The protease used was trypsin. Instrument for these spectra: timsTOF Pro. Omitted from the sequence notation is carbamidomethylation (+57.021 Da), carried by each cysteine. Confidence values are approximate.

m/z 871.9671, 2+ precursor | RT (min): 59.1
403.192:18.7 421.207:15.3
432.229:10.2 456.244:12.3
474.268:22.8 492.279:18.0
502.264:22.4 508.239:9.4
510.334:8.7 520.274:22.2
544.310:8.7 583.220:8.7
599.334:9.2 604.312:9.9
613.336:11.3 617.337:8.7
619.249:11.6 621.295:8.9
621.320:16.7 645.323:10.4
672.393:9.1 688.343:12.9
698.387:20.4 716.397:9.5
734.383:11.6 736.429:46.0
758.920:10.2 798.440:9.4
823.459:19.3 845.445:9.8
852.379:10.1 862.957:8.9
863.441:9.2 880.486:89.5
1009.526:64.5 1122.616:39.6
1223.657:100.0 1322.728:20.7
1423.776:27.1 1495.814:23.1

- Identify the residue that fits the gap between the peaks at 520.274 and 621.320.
  A residue mass of 101.048, that of threonine (T), matches the observed gap of 101.046.

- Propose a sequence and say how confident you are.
  FTATVTIEGSPEHILK
Est. probability: 99%
Runners-up: none in contention

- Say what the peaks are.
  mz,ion
403.192,b4-H2O
421.207,b4
432.229,y8-NH3^2+
492.279,a5
502.264,b5-H2O
510.334,y4
520.274,b5
621.320,b6
716.397,b7-H2O
736.429,y6
798.440,y15^2+
823.459,y7
845.445,b8-H2O
862.957,precursor-H2O^2+
863.441,b8
880.486,y8
1009.526,y9
1122.616,y10
1223.657,y11
1322.728,y12
1423.776,y13

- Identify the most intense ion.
  The signal at m/z 1223.657 corresponds to y11, namely the last 11 residues (TIEGSPEHILK), charge 1+.